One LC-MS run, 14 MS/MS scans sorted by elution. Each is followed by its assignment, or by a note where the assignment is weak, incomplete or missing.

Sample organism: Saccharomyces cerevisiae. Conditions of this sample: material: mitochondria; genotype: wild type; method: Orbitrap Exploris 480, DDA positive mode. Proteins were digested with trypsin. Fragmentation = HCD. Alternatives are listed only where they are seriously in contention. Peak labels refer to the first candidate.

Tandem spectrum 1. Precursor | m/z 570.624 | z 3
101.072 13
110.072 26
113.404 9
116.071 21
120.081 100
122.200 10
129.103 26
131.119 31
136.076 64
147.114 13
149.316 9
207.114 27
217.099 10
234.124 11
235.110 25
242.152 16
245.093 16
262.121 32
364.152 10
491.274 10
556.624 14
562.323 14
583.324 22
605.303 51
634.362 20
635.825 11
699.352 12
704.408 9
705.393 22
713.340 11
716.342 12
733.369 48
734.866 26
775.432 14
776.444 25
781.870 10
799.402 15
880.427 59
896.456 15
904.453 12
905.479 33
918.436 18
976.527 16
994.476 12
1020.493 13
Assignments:
y1-H2O 129.103
imm H 110.072
y14 2+ 734.866
y6 583.324
y9 918.436
b2 242.152
b9 976.527
imm Q 101.072
y1 147.114
y7-H2O 716.342
y13 2+ 699.352
Plausible peptides:
  LQAQHLTPSEPNAGPK plus a sodium ion in place of a proton (+21.982 Da), site not determined (40%)

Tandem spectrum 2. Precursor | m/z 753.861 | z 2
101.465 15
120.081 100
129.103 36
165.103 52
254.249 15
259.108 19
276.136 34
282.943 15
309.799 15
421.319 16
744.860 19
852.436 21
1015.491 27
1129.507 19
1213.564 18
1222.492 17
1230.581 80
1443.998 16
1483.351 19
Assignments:
imm F 120.081
y9 1230.581
y1-H2O 129.103
b2 276.136
y7 1015.491
y6 852.436
b2-NH3 259.108
y9-NH3 1213.564
Plausible peptides:
  FQTNYYREEQK selected as M+1 (90%)
Elemental formula: C67H96N18O22; Intensity explained: 61%; Backbone bonds with an ion: 3 of 10; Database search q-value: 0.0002; Protein: Uncharacterized protein YBR255C-A (YBR255C-A, Q3E776)

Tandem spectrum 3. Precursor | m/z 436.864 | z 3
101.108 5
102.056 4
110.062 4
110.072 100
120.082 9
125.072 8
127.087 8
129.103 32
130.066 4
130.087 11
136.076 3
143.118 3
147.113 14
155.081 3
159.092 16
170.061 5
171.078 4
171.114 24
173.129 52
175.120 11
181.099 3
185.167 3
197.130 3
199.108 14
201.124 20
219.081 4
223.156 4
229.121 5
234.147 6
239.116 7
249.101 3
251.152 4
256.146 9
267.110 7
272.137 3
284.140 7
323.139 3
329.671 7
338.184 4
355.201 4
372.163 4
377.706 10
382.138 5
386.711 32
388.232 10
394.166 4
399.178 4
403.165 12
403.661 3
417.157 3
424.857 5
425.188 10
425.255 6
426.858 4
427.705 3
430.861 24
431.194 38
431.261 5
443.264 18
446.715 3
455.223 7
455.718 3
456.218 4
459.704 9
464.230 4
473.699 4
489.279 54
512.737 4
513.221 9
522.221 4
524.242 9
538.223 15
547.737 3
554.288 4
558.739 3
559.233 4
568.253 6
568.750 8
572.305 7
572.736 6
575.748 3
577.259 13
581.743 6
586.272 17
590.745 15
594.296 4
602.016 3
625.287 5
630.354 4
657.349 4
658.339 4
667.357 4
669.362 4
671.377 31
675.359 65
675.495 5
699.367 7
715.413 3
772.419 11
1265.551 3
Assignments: -
Plausible peptides: no confident match

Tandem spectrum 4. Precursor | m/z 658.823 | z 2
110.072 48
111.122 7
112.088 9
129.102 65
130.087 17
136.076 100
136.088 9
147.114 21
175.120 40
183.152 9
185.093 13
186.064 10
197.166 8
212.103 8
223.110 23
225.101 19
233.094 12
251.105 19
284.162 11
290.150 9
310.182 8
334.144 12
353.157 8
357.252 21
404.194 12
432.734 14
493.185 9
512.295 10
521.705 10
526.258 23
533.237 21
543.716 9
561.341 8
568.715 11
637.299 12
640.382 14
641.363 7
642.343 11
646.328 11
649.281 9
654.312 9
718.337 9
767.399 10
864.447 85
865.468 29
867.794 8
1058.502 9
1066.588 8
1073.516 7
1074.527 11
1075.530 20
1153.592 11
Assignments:
imm Y 136.076
y7 864.447
y1-H2O 129.102
a2 223.110
y4 526.258
y1 147.114
b2 251.105
y1-NH3 130.087
y7 2+ 432.734
y5-NH3 637.299
b3-H2O 334.144
b2-H2O 233.094
y10 1153.592
y6 767.399
y5 654.312
y2 310.182
Plausible peptides:
  YSTTPLQN[Deamidated]TYK (95%)
Elemental formula: C59H89N13O21; Intensity explained: 48%; Backbone bonds with an ion: 8 of 10; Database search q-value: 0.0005; Protein: RNA-binding protein RMD9, mitochondrial (RMD9, P53140)

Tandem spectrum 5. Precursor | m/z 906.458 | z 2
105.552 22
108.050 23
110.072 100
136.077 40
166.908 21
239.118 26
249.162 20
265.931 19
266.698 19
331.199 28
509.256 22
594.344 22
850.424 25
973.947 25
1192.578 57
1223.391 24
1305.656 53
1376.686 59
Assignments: -
Plausible peptides: unidentified

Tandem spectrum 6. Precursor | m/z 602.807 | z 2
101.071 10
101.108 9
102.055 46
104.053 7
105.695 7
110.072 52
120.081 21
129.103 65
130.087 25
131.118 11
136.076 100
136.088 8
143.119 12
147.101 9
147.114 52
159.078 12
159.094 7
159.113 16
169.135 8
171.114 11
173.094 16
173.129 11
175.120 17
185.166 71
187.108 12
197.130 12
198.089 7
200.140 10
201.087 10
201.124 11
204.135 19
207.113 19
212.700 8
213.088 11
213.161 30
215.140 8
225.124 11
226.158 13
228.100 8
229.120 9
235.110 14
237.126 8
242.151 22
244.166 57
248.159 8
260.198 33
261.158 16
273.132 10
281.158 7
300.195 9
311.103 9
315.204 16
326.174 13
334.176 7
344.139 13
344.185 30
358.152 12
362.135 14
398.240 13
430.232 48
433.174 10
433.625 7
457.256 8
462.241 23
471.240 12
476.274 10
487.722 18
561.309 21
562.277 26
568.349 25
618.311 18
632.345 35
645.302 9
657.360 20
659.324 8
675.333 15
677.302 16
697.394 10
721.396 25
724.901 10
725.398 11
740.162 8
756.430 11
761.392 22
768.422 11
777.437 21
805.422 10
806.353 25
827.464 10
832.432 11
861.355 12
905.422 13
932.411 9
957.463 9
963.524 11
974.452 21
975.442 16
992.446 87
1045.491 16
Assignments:
y8 992.446
a2 185.166
imm E 102.055
b2 213.161
y4 562.277
y6 806.353
y8-H2O 974.452
y8-H2O 2+ 487.722
y1 175.120
y5 677.302
y8-NH3 975.442
y7 905.422
b3 300.195
imm W 159.094
Plausible peptides:
  LVSVEN[Deamidated]SWNR (95%)
Elemental formula: C52H81N15O18; Intensity explained: 22%; Backbone bonds with an ion: 6 of 9; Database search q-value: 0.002; Protein: Small ribosomal subunit protein mS45 (MRPS35, P53292)

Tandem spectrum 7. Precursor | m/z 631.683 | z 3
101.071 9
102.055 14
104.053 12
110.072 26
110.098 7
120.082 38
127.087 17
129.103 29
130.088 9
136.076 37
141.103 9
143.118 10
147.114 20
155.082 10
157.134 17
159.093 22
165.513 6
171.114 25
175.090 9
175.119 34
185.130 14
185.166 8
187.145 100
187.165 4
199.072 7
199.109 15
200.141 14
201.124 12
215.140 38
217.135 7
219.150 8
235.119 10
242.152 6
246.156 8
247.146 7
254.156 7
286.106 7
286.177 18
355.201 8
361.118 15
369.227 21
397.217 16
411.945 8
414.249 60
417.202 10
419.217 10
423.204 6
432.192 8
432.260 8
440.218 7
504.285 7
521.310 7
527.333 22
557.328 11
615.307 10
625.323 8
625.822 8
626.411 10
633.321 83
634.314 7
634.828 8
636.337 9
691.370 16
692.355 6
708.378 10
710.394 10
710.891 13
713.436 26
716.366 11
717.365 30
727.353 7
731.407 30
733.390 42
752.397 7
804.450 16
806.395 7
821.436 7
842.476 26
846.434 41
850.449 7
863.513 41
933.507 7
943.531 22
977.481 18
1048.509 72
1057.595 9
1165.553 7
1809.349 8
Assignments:
y4 414.249
imm F 120.082
y1 175.119
y7 713.436
y8 842.476
imm H 110.072
a2 171.114
y9 943.531
y5 527.333
b6-NH3 691.370
y4-NH3 397.217
b2 199.109
imm E 102.055
y13 2+ isotope 710.891
y6 626.411
b6 708.378
internal TESV 417.202
y13 2+ 710.394
b7 2+ 419.217
b11-H2O 2+ isotope 625.822
y2 246.156
b11-H2O 2+ 625.323
b11 2+ 634.314
Plausible peptides:
  [Delta:H(2)C(2)]-TAFKPHELTESVLPAAR (50%)

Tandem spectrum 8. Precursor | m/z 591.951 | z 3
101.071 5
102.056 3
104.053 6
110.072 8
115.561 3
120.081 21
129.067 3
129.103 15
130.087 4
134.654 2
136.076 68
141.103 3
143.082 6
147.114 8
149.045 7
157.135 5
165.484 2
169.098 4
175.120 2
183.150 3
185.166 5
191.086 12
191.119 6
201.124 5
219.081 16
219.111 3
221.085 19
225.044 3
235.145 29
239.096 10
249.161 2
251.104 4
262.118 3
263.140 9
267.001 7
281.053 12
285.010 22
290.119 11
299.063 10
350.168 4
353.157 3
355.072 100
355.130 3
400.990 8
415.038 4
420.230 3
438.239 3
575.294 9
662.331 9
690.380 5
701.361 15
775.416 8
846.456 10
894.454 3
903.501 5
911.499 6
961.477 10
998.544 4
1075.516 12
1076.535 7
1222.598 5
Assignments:
imm Y 136.076
a2 235.145
imm F 120.081
y1-H2O 129.103
y9 1075.516
internal SMA 290.119
y8 961.477
y7 846.456
b2 263.140
y5 662.331
y4 575.294
imm H 110.072
y1 147.114
y6 775.416
imm M 104.053
y10 1222.598
imm Q 101.071
y1-NH3 130.087
b3 350.168
y3 438.239
internal SHQ 353.157
y3-H2O 420.230
Plausible peptides:
  VYSMAFNN[Deamidated]ALSHQYK (95%)
  VYSMAFN[Deamidated]NALSHQYK (5%)
Elemental formula: C80H116N20O24S; Intensity explained: 43%; Backbone bonds with an ion: 11 of 14; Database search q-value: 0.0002; Protein: Large ribosomal subunit protein uL4m (YML6, P51998)

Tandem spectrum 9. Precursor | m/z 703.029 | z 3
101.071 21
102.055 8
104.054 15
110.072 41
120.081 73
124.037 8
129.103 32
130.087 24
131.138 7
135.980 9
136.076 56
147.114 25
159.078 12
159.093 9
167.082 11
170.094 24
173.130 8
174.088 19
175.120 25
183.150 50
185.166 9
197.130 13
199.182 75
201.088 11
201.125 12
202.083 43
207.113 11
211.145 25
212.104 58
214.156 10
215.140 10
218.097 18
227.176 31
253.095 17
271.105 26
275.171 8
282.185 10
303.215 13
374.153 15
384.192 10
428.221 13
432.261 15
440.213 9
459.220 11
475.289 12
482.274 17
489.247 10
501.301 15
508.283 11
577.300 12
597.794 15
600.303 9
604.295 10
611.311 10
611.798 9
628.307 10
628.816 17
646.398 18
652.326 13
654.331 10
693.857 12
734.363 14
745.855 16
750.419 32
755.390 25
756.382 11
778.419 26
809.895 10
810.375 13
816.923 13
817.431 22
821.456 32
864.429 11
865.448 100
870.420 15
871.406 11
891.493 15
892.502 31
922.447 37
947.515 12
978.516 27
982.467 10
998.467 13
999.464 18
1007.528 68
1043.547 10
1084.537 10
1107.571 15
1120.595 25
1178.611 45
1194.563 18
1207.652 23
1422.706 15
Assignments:
y16 2+ 865.448
imm F 120.081
b3-H2O 212.104
y1 175.120
y15 2+ isotope 817.431
y5 646.398
imm M 104.054
y13 1422.706
y3 432.261
y2 303.215
y15 2+ 816.923
b2 159.078
y8 947.515
y11 2+ 611.798
imm E 102.055
Plausible peptides:
  ASAFPPIAEGSMDSVTIEKR selected as M+1 (99%)
Elemental formula: C91H148N24O31S; Intensity explained: 21%; Backbone bonds with an ion: 10 of 19; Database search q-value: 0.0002; Protein: Probable electron transfer flavoprotein subunit alpha, mitochondrial (AIM45, Q12480)

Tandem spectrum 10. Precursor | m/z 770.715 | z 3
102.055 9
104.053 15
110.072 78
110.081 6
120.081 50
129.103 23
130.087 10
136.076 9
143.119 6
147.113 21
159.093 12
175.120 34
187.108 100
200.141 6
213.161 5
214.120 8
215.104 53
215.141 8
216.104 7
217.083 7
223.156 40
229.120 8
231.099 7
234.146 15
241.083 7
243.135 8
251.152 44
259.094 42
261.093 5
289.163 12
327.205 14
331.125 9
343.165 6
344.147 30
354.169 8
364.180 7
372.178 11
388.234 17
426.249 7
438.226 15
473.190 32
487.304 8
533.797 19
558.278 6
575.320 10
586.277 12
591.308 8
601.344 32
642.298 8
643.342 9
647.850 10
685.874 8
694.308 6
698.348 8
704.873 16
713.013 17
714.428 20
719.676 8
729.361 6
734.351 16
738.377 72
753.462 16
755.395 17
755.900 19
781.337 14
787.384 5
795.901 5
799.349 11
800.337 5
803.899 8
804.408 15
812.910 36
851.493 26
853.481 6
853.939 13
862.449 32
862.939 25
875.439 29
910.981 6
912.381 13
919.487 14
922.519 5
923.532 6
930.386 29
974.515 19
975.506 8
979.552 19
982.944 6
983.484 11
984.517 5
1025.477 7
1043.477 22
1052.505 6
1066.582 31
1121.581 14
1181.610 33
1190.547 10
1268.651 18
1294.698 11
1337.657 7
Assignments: -
Plausible peptides: no reliable match

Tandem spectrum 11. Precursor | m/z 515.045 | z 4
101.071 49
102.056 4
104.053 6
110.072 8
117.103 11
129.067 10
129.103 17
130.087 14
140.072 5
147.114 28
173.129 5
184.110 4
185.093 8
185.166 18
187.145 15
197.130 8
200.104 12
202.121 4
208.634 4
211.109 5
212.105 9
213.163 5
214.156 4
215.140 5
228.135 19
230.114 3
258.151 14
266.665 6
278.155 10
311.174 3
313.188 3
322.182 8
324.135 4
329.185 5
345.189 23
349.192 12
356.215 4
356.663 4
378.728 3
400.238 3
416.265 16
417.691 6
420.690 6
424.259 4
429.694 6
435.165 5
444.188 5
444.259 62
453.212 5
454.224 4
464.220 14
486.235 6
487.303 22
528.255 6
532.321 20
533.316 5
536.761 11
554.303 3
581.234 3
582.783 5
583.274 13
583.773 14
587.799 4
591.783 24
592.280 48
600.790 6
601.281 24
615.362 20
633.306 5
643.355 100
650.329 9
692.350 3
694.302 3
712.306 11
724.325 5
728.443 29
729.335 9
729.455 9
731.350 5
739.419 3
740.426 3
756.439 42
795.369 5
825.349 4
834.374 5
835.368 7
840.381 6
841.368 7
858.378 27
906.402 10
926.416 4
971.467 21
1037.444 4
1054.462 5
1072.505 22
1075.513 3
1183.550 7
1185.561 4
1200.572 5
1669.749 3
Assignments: -
Plausible peptides: not identified

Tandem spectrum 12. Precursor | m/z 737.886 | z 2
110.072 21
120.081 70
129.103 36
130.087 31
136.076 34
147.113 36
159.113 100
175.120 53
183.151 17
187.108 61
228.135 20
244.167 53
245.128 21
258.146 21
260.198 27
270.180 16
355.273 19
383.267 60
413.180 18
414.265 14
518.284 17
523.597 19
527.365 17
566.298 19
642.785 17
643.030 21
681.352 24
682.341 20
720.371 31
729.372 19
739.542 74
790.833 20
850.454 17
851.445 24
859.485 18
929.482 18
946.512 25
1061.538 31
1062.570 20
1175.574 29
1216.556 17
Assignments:
a2 159.113
b2 187.108
y1-H2O 129.103
y1 147.113
y1-NH3 130.087
y9 1061.538
y10 1175.574
y8 946.512
y2-H2O 258.146
y7 859.485
y8-NH3 929.482
y4 518.284
Plausible peptides:
  SVLNN[Deamidated]SLLDELEK (95%)
Elemental formula: C63H107N15O25; Intensity explained: 35%; Backbone bonds with an ion: 7 of 12; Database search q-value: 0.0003; Protein: Kynurenine 3-monooxygenase (BNA4, P38169)

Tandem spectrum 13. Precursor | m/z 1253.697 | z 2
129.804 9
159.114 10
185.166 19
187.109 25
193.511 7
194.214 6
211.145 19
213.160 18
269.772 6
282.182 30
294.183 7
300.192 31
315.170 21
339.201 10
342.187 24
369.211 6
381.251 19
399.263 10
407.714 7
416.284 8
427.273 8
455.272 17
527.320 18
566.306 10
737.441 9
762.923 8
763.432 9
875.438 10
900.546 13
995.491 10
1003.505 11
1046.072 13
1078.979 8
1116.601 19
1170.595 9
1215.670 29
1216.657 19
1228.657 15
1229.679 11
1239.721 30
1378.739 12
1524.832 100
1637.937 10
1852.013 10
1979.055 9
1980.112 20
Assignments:
y13 1524.832
b3 300.192
b3-H2O 282.182
y10 1239.721
internal VS 187.109
internal PIM 342.187
internal SVQ 315.170
b4-H2O 381.251
a2 185.166
internal PI 211.145
b2 213.160
b5 527.320
internal PIMI 455.272
y7 900.546
y14 1637.937
b4 399.263
internal VS-CO 159.114
y17 1979.055
y13 2+ isotope 763.432
y13 2+ 762.923
Plausible peptides:
  LVSVQPIMIPGMPLEHLQLVYK selected as M+1 (70%)
  LVSVQ[Deamidated]PIMIPGMPLEHLQLVYK (20%)
Protein: Inner membrane mitoribosome receptor MBA1, mitochondrial (MBA1, P38300)

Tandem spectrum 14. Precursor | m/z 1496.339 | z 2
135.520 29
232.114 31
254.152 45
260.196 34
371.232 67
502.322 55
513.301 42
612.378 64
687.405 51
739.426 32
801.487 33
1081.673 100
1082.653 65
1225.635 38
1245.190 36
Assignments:
y10 1081.673
b4 371.232
b7 612.378
y4 502.322
y6 687.405
b3-H2O 254.152
y23-NH3 2+ 1245.190
y2 260.196
Plausible peptides:
  VTAVIGAIVDVHFEQSELPAILNALEIK selected as M+2 (45%)
  VTAVIGAIVDVHFEQ[Deamidated]SELPAILNALEIK selected as M+1 (10%)